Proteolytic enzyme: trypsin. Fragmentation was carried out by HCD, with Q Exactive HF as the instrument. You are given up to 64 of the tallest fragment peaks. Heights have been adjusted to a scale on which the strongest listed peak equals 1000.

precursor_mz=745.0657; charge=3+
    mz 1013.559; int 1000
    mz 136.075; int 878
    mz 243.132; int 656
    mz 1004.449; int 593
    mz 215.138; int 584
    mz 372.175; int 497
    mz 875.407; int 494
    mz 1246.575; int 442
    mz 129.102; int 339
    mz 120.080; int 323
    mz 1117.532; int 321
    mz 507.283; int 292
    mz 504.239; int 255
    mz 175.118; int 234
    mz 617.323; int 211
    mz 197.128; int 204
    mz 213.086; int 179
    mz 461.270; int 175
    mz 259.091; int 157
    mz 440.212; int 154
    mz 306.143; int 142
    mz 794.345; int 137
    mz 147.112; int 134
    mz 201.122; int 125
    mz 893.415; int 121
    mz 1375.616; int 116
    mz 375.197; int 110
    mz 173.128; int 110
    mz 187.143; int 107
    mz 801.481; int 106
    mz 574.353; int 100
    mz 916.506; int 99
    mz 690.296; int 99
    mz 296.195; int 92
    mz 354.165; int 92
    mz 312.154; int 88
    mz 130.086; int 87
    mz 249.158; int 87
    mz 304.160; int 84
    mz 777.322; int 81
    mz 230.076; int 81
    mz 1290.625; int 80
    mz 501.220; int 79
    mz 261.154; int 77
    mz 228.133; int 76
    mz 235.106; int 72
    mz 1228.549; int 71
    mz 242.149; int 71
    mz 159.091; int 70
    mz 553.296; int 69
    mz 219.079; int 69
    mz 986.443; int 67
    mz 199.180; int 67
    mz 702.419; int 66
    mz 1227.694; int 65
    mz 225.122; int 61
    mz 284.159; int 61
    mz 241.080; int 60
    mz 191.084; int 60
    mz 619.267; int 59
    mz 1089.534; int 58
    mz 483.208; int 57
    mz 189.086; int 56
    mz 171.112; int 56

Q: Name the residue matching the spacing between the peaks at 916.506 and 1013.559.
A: The spacing of 97.053 matches proline (P), whose residue mass is 97.053.

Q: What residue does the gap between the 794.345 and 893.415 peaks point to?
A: Difference 99.070, in line with valine (V) (residue mass 99.068).

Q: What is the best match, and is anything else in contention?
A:
  MSFSNGVAVLTIPDVQISLGGK	0.99

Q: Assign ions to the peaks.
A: 147.112 (y1+), 261.154 (y3+), 461.270 (y5+), 574.353 (y6+), 702.419 (y7+), 801.481 (y8+), 916.506 (y9+), 1013.559 (y10+), 507.283 (y10++), 1227.694 (y12+), 219.079 (b2+), 794.345 (b8+), 893.415 (b9+), 129.102 (y1-H2O+), 130.086 (y1-NH3+), 777.322 (b8-NH3+), 875.407 (b9-H2O+), 1089.534 (b11-H2O+), 191.084 (a2+), 228.133 (internal GVA), 312.154 (internal PDV), 440.212 (internal PDVQ), 553.296 (internal PDVQI), 120.080 (imm. F)
Another precursor seems to contribute: IEELEEEIEAER [z=2] - 175.118 (y1+), 243.132 (b2+), 304.160 (y2+), 372.175 (b3+), 375.197 (y3+), 504.239 (y4+), 617.323 (y5+), 1004.449 (y8+), 1117.532 (y9+), 1246.575 (y10+), 1375.616 (y11+)